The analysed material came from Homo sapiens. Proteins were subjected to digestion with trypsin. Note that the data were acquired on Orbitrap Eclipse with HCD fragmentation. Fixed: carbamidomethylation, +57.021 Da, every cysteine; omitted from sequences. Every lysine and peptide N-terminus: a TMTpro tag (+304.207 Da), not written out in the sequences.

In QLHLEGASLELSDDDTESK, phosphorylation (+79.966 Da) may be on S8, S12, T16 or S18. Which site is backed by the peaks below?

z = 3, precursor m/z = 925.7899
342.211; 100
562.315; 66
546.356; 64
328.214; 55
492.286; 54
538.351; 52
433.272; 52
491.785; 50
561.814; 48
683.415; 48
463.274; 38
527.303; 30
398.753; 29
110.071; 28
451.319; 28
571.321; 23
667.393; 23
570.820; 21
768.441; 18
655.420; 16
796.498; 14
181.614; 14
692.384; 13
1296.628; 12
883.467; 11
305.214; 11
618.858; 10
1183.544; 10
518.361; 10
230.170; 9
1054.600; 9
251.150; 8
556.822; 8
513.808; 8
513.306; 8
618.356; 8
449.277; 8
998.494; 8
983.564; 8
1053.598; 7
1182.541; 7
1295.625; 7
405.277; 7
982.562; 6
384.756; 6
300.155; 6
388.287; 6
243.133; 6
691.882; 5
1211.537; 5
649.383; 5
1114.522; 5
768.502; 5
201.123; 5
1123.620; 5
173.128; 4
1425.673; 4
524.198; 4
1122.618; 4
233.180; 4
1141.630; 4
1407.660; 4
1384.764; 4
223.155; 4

Judged by b8^2 at 570.820 and b10^2 at 691.882, the fit is to S12 and not to S8. The modification must be on S12, not on T16, to fit y4 at 768.441, y5 at 883.467 and y6 at 998.494. A modification at S12 accounts for y2 at 538.351, y3 at 667.393 and y4 at 768.441, whereas one at S18 does not. QLHLEGASLELS[Phospho]DDDTESK, modified at S12.

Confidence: fairly high
Ions assigned: 451.319 y1, 538.351 y2, 667.393 y3, 768.441 y4, 883.467 y5, 998.494 y6, 433.272 b1, 546.356 b2, 683.415 b3, 342.211 b3^2, 796.498 b4, 398.753 b4^2, 463.274 b5^2, 982.562 b6, 491.785 b6^2, 1053.598 b7, 527.303 b7^2, 570.820 b8^2, 691.882 b10^2, 649.383 y3-H2O, 1182.541 y8-H3PO4, 1295.625 y9-H3PO4, 1122.618 b8-H2O, 561.814 b8-H2O^2, 618.356 b9-H2O^2, 405.277 a1, 518.361 a2, 655.420 a3, 768.502 a4, 173.128 internal SL-CO, 201.123 internal SL, 223.155 internal LH-CO, 243.133 internal LE, 251.150 internal LH, 300.155 internal LEG, 110.071 immonium H, 305.214 intact tag, 492.286 b6^2+i, 562.315 b8-H2O^2+i, 571.321 b8^2+i, 618.858 b9-H2O^2+i, 983.564 b6+i, 1054.600 b7+i, 1123.620 b8-H2O+i, 1183.544 y8-H3PO4+i